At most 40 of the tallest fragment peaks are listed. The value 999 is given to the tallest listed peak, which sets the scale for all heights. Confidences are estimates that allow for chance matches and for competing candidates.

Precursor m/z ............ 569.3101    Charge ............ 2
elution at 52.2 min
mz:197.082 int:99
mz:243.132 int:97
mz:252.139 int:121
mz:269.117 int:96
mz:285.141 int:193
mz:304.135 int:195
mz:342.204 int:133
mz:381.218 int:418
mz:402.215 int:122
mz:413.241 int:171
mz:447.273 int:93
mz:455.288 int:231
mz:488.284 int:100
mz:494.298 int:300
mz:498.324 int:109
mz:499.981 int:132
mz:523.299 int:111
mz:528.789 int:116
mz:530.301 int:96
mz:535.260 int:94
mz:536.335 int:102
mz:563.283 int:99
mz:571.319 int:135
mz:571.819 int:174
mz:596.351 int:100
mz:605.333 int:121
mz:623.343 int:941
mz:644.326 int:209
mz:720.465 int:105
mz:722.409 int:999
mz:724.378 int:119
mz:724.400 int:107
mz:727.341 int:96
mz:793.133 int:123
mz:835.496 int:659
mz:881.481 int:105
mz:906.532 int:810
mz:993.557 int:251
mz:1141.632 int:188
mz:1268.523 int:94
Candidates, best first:
1) [+57.0215]-SSAIVEIFSK 85%
Chemical formula: C51H84N12O17 | Bonds covered: 7 of 9 | Protein: LIM domain and actin-binding protein 1 (LIMA1, Q9UHB6) | Position in protein: 31-40 | Stretches of unproven order: F8-K10
Peaks accounted for: 342.204 -> int(IVE) | 381.218 -> y3 | 413.241 -> int(AIVE) | 455.288 -> int(IVEI) | 488.284 -> y9-H2O++ | 494.298 -> y4 | 605.333 -> y5-H2O | 623.343 -> y5 | 644.326 -> b6 | 722.409 -> y6 | 835.496 -> y7 | 906.532 -> y8 | 993.557 -> y9

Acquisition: This sample is of Homo sapiens origin. Sample details: strain: FreeStyle 293-F; material: cells; treatment: vehicle (DMSO); time: 10 min. The digesting enzyme was trypsin.